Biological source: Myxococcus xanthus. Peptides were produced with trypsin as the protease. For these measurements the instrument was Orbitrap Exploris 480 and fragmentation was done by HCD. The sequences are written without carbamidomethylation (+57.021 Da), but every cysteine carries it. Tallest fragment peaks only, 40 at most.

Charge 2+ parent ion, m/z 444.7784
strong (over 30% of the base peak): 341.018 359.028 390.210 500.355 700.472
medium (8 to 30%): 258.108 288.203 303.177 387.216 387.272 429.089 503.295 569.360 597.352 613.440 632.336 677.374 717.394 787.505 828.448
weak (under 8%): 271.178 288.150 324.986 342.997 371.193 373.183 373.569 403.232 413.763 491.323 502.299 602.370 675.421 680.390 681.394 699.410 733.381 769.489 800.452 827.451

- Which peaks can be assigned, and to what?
  y6 700.472, y4 500.355, y5 613.440, y3 387.272, y2 288.203, b3-H2O 258.108, y7 787.505, y2-NH3 271.178, b4-H2O 371.193, y7-H2O 769.489

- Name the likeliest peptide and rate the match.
  TSSILVLR [0.99]
Another precursor seems to contribute: MRVPITELSGAR (3+, m/z 443.91): b2 288.150, y3 303.177, b3 387.216, y4 390.210, y5 503.295, b5 597.352, y6 632.336, y7 733.381